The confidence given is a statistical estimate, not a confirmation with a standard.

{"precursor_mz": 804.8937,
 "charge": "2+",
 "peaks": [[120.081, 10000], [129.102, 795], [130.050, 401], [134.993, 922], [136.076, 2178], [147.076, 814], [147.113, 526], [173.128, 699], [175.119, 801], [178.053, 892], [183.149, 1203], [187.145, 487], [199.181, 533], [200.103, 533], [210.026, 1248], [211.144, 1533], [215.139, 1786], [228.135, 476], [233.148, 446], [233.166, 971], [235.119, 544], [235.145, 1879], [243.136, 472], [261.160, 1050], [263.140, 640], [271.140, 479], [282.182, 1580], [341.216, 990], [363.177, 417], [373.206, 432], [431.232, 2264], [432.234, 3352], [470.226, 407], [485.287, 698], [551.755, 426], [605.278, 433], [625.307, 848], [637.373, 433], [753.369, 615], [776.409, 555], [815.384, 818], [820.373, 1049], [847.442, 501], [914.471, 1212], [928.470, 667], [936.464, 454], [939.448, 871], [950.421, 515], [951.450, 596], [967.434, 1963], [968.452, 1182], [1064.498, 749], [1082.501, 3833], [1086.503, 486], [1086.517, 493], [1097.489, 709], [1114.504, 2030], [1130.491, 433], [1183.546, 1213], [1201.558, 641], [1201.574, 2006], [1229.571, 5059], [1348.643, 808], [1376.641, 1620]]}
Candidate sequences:
#1 VYPHQQNTGGFFIT (prob. 0.99)
Share of listed intensity explained: 49%
Backbone bonds with an ion: 7 of 13
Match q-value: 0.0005
From protein: Multisite-specific tRNA:(cytosine-C(5))-methyltransferase (NCL1, P38205)
Residues: 393-406
Protein's organism: Saccharomyces cerevisiae
Measured neutral mass: 1607.773 Da
Peaks accounted for: imm(F) (120.081), imm(Y) (136.076), y2-H2O (215.139), y2 (233.148), internal FI-CO (233.166), internal PH (235.119), a2 (235.145), internal FI (261.160), b2 (263.140), internal PHQ (363.177), internal PHQQN (605.278), b5 (625.307), b6 (753.369), b8 (968.452), b10-H2O (1064.498), b10 (1082.501), a11 (1201.574), b11 (1229.571), a12 (1348.643), b12 (1376.641)

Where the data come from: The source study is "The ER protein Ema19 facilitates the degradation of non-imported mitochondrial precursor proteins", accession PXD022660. Species in the dataset: Chlamydomonas reinhardtii and Saccharomyces cerevisiae. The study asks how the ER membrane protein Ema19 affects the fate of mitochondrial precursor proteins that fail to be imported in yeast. Proteins were cut into peptides with trypsin. Data were collected on Q Exactive HF. Note that fragments of known charge are reported as if singly charged.